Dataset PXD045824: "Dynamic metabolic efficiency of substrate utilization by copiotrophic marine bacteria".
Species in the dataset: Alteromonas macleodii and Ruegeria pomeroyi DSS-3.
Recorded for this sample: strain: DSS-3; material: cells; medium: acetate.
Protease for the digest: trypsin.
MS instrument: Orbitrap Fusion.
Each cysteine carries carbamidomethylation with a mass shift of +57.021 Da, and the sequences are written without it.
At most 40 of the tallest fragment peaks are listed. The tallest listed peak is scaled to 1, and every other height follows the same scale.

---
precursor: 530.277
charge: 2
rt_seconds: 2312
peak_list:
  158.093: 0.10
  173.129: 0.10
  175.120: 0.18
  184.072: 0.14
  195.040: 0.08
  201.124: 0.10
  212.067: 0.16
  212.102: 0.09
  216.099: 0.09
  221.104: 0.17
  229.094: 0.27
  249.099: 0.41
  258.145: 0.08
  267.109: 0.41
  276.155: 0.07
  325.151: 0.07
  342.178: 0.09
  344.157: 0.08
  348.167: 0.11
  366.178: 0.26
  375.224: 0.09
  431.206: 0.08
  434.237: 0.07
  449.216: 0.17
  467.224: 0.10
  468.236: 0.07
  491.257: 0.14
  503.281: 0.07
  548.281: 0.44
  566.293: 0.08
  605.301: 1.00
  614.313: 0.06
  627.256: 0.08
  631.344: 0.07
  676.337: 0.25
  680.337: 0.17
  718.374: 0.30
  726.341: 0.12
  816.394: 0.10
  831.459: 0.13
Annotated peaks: 212.067 b2-NH3+ | 229.094 b2+ | 258.145 y2-H2O+ | 276.155 y2+ | 325.151 b3-NH3+ | 342.178 b3+ | 344.157 internal SQQ | 375.224 y3+ | 503.281 y4+ | 614.313 y5-NH3+ | 631.344 y5+ | 718.374 y6+ | 831.459 y7+
Call: NNLSQQVEK, confident
PTMs: none
Molecular formula: C43H74N14O17
Calculated monoisotopic mass: 1058.5356 Da
Share of listed intensity explained: 23%
Cleavages seen: 6 of 8
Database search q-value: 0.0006
Protein match: Chromosome partitioning protein ParA (parA, Q5LWF1)
Residues: 199-207
Observed mass: 1058.539 Da
Stretches of unproven order: E8-K9
Likely also present: EHVTVNAGTAGGGGTTR (3+, m/z 528.93): 175.120 y1+ | 267.109 b2+ | 366.178 b3+ | 434.237 y4+ | 467.224 b4+ | 491.257 y5+ | 548.281 y6+ | 566.293 b5+ | 605.301 y7+ | 676.337 y8+ | 680.337 b6+